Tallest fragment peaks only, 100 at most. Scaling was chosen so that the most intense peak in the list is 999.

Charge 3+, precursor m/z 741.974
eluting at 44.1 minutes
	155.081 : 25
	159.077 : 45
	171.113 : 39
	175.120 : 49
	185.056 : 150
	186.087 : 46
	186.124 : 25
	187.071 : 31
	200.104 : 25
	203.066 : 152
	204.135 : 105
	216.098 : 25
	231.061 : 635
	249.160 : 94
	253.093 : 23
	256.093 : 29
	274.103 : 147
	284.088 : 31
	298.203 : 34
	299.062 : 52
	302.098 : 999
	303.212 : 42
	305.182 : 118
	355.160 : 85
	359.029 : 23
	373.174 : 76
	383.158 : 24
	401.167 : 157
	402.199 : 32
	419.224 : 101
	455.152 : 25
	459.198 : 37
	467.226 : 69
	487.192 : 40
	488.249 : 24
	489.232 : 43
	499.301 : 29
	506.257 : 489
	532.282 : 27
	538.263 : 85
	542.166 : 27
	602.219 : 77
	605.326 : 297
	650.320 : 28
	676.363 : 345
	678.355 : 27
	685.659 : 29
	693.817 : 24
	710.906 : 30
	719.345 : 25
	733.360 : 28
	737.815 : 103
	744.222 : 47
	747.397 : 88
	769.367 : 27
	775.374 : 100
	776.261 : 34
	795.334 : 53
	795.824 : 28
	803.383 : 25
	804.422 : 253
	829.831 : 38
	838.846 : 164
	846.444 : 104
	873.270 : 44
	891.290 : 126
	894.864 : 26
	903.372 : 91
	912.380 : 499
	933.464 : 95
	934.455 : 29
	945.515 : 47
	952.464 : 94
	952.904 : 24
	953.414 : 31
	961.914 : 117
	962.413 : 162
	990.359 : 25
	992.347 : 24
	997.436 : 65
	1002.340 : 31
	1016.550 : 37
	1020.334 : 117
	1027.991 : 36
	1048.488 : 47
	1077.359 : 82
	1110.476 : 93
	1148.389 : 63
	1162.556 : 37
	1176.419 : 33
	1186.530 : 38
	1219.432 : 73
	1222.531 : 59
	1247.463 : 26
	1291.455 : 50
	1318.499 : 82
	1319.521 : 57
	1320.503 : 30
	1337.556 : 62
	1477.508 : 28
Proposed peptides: {"DDAVFSDHDC[+71.0371]DEGAAVSNTGK": 0.90}
Explained intensity: 69%; Protein: Uncharacterized protein (Esi_0115_0034, D7FHY2); Position in protein: 232-252; Precursor neutral mass: 2222.900 Da; Residues the ladder does not order: G20-K21
Peak labels: 159.077 -> int TG | 171.113 -> int AV | 186.124 -> y2-H2O | 187.071 -> int DA | 200.104 -> int GAA | 203.066 -> a2 | 204.135 -> y2 | 216.098 -> int NT | 231.061 -> b2 | 253.093 -> int DH | 274.103 -> a3 | 284.088 -> b3-H2O | 302.098 -> b3 | 305.182 -> y3 | 373.174 -> a4 | 383.158 -> b4-H2O | 401.167 -> b4 | 402.199 -> y4-NH3 | 419.224 -> y4 | 455.152 -> int SDHD | 487.192 -> int FSDH | 488.249 -> y5-H2O | 489.232 -> y5-NH3 | 506.257 -> y5 | 542.166 -> int DHDC[+71.0371] | 605.326 -> y6 | 676.363 -> y7 | 737.815 -> y14 2+ | 747.397 -> y8 | 795.334 -> y15 2+ | 804.422 -> y9 | 838.846 -> y16 2+ | 903.372 -> y17-H2O 2+ | 912.380 -> y17 2+ | 933.464 -> y10 | 952.904 -> y18-H2O 2+ | 953.414 -> y18-H2O 2+ iso1 | 961.914 -> y18 2+ | 962.413 -> y18 2+ iso1 | 997.436 -> y19 2+ | 1048.488 -> y11 | 1176.419 -> b10 | 1222.531 -> y12 | 1291.455 -> b11 | 1337.556 -> y13 | 1477.508 -> b13

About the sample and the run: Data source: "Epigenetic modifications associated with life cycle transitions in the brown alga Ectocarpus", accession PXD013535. Derived from Ectocarpus siliculosus. Sample details: strain: Ec32; material: histones from isolated nuclei; extract: acid-extracted histones, SDS-PAGE gel band, protease digest. For digestion, trypsin was used. The mass spectrometer used was Q Exactive HF-X, with HCD as the fragmentation method.